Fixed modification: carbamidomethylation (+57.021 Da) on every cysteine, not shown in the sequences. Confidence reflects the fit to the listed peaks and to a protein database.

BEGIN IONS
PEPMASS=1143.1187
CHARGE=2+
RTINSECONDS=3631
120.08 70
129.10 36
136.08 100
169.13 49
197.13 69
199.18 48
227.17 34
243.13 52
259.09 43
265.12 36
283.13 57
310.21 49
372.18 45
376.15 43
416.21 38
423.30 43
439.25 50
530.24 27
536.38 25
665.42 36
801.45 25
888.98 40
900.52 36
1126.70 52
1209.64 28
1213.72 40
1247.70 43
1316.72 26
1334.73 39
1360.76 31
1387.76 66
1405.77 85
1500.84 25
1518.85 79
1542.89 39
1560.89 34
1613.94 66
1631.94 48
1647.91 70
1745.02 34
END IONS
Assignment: LLPVLESFKVSFLSALEEYT, 99%
Modifications: none | Molecular formula: C109H169N21O32 | Monoisotopic mass: 2284.2243 Da | Error: -0.6 ppm | Bonds covered: 10 of 19 | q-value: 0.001 | Protein match: Apolipoprotein A-I (APOA1, P02647) | Residues: 242-261 | Protein's organism: Homo sapiens | Residues whose order the peaks leave open: P3-V4, S7-V10, F12-S14, Y19-T20
Peak identities:
136.08	Y immonium
120.08	F immonium
197.13	int PV
1613.94	b15-H2O
283.13	y2
243.13	int LE
1126.70	b10
439.25	int PVLE
169.13	int PV-CO
310.21	int LPV
199.18	a2
1631.94	b15
372.18	int LEE
423.30	b4
259.09	int EE
1213.72	b11
1542.89	b14-H2O
265.12	y2-H2O
665.42	b6
1560.89	b14
227.17	b2
1745.02	b16
536.38	b5

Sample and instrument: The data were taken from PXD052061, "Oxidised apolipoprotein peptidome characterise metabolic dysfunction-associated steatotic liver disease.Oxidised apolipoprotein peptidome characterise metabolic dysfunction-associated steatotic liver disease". Sample organism: Homo sapiens. Sample conditions: material: serum. The peptides were not produced by a protease digestion step. Spectra from Q Exactive.